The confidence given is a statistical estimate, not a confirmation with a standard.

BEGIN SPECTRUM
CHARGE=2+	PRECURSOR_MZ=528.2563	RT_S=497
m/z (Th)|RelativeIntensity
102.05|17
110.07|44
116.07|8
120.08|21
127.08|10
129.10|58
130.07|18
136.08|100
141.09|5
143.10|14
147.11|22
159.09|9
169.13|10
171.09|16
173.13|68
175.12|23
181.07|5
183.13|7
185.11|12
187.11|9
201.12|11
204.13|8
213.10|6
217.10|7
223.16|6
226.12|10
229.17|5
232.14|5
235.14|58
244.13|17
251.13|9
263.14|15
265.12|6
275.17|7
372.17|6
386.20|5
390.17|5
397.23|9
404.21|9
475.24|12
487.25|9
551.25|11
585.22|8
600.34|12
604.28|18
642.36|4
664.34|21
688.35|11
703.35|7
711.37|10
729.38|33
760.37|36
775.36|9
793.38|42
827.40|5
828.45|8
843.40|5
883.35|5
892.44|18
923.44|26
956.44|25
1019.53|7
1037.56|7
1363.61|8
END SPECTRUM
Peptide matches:
#1 VYELM[Oxidation]EAGK, 0.99
Modified residues: oxidation on M5; Formula: C46H74N10O16S; Theoretical neutral mass: 1054.5005 Da; Precursor mass error: -2.3 ppm; Cleavages seen: 7 of 8; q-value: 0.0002; Measured neutral mass: 1054.498 Da; Stretches of unproven order: G8-K9
Fragment ions: 102.05 is Imm-E; 136.08 is Imm-Y; 187.11 is y2-NH3; 204.13 is y2; 235.14 is a2; 263.14 is b2; 275.17 is y3; 386.20 is y4-H2O; 390.17 is internal ELM[Oxidation]; 404.21 is y4; 551.25 is y5; 600.34 is y6-CH4SO; 664.34 is y6; 729.38 is y7-CH4SO; 775.36 is y7-H2O; 793.38 is y7; 892.44 is y8-CH4SO; 956.44 is y8

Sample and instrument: Proteins were subjected to digestion with trypsin.